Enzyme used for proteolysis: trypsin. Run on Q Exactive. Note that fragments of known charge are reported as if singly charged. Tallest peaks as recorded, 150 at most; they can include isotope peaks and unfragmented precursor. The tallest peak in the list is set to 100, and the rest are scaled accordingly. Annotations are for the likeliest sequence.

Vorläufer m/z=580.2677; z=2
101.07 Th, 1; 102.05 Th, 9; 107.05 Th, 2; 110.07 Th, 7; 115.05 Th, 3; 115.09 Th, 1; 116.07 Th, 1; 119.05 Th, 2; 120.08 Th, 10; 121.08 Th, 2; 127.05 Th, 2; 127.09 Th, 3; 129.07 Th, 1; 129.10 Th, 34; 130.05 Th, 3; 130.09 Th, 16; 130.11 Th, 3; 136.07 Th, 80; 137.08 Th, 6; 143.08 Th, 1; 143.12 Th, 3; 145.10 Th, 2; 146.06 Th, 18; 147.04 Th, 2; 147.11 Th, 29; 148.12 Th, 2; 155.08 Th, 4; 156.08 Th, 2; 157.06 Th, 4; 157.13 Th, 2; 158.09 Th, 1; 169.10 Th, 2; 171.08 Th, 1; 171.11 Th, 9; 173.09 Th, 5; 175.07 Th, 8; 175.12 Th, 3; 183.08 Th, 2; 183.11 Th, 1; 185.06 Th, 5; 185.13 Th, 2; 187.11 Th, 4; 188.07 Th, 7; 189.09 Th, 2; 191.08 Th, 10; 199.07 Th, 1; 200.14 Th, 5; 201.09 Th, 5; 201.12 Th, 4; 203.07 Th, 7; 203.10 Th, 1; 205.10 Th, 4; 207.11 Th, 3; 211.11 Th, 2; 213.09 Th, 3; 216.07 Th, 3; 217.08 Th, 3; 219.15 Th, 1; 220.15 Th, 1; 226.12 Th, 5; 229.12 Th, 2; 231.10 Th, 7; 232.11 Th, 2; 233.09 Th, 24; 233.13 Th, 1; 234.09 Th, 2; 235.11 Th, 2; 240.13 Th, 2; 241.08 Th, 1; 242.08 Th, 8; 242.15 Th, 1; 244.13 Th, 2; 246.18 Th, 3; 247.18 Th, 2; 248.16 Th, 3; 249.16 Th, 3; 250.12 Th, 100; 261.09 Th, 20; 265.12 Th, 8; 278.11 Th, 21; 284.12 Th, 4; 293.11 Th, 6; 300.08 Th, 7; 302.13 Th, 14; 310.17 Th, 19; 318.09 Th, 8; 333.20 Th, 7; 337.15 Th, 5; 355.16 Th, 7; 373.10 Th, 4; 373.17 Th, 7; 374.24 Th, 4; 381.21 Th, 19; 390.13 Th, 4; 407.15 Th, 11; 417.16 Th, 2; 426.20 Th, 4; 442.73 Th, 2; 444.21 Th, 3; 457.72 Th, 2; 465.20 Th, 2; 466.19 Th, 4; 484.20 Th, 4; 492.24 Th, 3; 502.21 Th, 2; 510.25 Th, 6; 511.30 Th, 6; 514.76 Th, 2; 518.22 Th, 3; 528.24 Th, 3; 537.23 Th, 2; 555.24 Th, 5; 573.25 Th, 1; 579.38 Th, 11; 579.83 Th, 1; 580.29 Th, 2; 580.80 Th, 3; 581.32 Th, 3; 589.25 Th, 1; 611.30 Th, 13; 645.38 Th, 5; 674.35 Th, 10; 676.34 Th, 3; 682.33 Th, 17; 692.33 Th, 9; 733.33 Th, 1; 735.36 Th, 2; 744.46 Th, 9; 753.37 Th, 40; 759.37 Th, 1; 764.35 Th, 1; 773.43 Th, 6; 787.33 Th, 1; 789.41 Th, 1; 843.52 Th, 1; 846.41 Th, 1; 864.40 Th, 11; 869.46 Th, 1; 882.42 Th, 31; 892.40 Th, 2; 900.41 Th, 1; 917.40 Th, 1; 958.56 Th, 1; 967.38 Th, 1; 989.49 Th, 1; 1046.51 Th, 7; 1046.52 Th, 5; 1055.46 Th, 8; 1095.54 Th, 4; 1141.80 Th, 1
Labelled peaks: 147.11 y1+ +K | 310.17 y2+ +Y | 381.21 y3+ +A | 510.25 y4+ +E | 611.30 y5+ +T | 682.33 y6+ +A | 753.37 y7+ +A | 882.42 y8+ +E | 278.11 b2+ +NY | 407.15 b3+ +E | 129.10 y1-H2O+ | 130.09 y1-NH3+ | 492.24 y4-H2O+ | 735.36 y7-H2O+ | 864.40 y8-H2O+ | 261.09 b2-NH3+ | 390.13 b3-NH3+ | 250.12 a2+ | 115.09 int. AA-CO | 143.08 int. AA | 145.10 int. AT-CO | 155.08 int. AT-H2O | 173.09 int. AT | 183.08 int. EA-H2O | 201.09 int. EA | 203.10 int. TE-CO | 207.11 int. AY-CO | 213.09 int. TE-H2O | 226.12 int. AAT-H2O | 231.10 int. TE | 235.11 int. AY | 244.13 int. AAT | 265.12 int. YE-CO | 284.12 int. ATE-H2O | 293.11 int. YE | 302.13 int. ATE | 373.17 int. EAAT | 465.20 int. TEAY | 102.05 imm(E) | 136.07 imm(Y) | 130.11 y1-H2O+ iso1 | 137.08 imm(Y) iso1 | 148.12 y1+ iso1
Top candidate: NYEAATEAYK
Estimated confidence: 0.99
Elemental formula: C51H74N12O19
Calculated mass: 1158.5193 Da
Precursor mass error: +1.3 ppm
Matched intensity: 59%
Bond coverage: 8 of 9
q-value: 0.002